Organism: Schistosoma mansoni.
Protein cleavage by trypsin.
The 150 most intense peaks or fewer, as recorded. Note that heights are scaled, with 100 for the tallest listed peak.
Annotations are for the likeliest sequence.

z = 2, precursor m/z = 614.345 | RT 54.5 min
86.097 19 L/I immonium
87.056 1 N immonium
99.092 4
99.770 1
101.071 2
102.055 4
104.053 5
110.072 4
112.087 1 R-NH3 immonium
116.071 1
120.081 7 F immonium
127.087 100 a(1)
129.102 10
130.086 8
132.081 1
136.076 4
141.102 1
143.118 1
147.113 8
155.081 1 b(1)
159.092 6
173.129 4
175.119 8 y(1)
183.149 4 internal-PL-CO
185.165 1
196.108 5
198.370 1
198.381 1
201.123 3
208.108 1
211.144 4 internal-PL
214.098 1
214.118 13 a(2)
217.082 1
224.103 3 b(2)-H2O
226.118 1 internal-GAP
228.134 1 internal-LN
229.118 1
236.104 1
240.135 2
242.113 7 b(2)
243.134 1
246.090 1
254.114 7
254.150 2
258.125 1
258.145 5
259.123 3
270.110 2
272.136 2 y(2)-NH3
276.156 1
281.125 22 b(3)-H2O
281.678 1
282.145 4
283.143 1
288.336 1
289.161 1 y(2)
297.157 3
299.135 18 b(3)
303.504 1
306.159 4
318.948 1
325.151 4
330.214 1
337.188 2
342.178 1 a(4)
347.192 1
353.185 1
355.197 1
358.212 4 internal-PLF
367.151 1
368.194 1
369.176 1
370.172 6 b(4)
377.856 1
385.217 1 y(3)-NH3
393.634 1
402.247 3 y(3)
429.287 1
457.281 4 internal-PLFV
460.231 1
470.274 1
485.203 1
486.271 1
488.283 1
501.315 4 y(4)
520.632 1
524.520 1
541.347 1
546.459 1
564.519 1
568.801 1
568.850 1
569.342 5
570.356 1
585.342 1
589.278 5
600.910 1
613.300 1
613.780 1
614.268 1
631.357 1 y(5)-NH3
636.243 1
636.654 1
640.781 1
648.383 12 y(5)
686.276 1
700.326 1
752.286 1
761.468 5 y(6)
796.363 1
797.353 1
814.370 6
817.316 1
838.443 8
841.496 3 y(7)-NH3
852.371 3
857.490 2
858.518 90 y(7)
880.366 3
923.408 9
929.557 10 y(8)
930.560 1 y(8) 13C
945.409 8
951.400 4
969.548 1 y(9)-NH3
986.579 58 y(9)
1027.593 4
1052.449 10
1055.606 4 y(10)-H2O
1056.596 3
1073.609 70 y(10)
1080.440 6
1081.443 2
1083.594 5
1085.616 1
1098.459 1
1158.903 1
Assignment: [Carbamidomethyl]-PSGAPLFVLNR - more likely than not, 75%